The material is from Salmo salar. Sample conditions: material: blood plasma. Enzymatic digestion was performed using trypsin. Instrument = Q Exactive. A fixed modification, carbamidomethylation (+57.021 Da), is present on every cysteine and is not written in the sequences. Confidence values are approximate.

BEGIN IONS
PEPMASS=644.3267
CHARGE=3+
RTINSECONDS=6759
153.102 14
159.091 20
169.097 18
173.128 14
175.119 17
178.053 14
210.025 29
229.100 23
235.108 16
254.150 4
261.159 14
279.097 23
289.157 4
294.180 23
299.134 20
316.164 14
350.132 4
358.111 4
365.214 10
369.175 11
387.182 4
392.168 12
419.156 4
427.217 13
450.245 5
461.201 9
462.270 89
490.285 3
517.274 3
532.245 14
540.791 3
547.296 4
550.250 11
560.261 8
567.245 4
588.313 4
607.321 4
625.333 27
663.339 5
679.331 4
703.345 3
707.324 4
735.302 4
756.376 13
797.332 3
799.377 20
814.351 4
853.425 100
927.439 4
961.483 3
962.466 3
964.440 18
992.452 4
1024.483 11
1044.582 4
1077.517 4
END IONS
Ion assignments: int(PA) = 169.097, int(PM) = 229.100, b(2)+ = 279.097, y(2)+ = 294.180, int(PAF) = 316.164, b(3)+ = 350.132, y(3)+ = 365.214, b(4)-H2O+ = 419.156, y(7)++ = 427.217, y(4)+ = 462.270, b(5)-H2O+ = 532.245, b(5)+ = 550.250, y(5)+ = 625.333, b(6)+ = 663.339, int(PMYPAF) = 707.324, y(6)+ = 756.376, y(7)+ = 853.425
Sequence: YDASLITNTVPMYPAFK (very high)
Modifications: none
Elemental formula: C90H135N19O26S
Precursor mass error: +1.9 ppm
Intensity explained: 54%
Bonds covered: 10 of 16
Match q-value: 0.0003
Precursor neutral mass: 1929.958 Da